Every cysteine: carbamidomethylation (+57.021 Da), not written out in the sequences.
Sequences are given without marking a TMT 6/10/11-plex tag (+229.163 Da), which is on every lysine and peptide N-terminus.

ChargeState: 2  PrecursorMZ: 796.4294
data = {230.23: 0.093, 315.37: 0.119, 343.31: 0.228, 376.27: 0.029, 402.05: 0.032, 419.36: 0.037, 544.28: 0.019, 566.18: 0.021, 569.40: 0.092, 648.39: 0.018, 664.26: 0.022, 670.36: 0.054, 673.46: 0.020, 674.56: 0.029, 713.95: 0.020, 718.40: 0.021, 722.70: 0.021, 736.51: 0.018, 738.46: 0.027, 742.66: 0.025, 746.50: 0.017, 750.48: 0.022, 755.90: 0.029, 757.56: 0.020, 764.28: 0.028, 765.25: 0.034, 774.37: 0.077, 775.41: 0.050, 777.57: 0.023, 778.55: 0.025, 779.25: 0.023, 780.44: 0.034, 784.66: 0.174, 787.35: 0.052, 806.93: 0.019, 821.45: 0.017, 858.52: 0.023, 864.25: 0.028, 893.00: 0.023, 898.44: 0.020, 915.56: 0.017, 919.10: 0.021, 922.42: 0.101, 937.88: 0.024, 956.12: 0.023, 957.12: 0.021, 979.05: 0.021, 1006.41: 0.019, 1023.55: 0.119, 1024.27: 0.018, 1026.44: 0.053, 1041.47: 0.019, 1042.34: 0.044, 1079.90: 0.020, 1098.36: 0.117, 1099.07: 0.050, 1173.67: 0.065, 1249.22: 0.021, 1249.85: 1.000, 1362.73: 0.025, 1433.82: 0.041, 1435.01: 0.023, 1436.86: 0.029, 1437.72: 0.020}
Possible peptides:
- LPETPMQFPFR - confident
PTMs: only the fixed ones
Chemical formula: C72[13C]4H115N16[15N]O18S
Bond coverage: 6 of 10
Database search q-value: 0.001
Protein: Ion-transporting P-type ATPase (PAPYR_4955, A0ABQ8ULM8)
Location: 623-633
Organism: Paratrimastix pyriformis
Order not fixed by the main ion series: P2-E3, P5-M6, P9-R11
Assignments: 419.36 y3+; 566.18 y4+; 922.42 y7+; 1023.55 y8+; 1249.85 y10+; 343.31 b1+; 569.40 b3+; 670.36 b4+; 898.44 b6+; 1026.44 b7+; 1173.67 b8+; 315.37 a1+

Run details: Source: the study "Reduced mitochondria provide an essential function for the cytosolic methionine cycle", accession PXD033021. The sample originates from Paratrimastix pyriformis. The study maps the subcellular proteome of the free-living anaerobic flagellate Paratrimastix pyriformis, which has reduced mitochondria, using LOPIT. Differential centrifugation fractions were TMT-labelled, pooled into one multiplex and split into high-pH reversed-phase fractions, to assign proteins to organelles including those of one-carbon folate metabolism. Enzyme used for proteolysis: trypsin. Precursors were fragmented using CID; instrument: Orbitrap Fusion. Fragments were measured at unit resolution, so match them within 0.5 m/z.